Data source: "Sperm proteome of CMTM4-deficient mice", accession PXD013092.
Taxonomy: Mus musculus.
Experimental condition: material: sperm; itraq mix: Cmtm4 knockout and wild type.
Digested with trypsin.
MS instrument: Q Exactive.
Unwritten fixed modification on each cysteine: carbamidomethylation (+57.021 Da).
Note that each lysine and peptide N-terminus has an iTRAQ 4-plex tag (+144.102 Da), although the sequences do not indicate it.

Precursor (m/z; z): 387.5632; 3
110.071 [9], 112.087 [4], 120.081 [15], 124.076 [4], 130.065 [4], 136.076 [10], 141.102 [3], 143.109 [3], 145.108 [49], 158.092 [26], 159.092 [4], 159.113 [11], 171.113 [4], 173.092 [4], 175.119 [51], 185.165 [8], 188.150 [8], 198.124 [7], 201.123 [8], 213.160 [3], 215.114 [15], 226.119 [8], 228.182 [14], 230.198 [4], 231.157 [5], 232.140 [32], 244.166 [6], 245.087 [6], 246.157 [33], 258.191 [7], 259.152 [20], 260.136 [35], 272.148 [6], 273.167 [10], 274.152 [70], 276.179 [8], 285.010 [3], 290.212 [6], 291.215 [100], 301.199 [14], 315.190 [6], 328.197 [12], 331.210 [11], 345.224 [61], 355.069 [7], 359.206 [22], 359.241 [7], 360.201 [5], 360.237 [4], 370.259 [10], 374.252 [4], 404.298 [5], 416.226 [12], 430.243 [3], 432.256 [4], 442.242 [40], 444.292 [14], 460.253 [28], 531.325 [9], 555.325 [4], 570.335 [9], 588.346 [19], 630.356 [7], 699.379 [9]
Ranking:
  DVTLGSVLGR | firm, 99%
Modified residues: only the fixed ones; Precursor mass error: -0.4 ppm; Share of listed intensity explained: 51%; Bond coverage: 9 of 9; Neutral mass: 1159.668 Da; Order taken from the database: none
Fragment annotation: immonium R-NH3 = 112.087 | whole tag = 145.108 | y1-NH3+ = 158.092 | int. LG = 171.113 | y1+ = 175.119 | int. VL-CO = 185.165 | int. VT = 201.123 | int. VL = 213.160 | y2-NH3+ = 215.114 | y2+ = 232.140 | b1+ = 260.136 | y3-NH3+ = 328.197 | a2+ = 331.210 | y3+ = 345.224 | b2+ = 359.206 | a3+ = 432.256 | b3-H2O+ = 442.242 | y4+ = 444.292 | b3+ = 460.253 | y5+ = 531.325 | b4-H2O+ = 555.325 | y6-H2O+ = 570.335 | y6+ = 588.346 | b5+ = 630.356 | b6-H2O+ = 699.379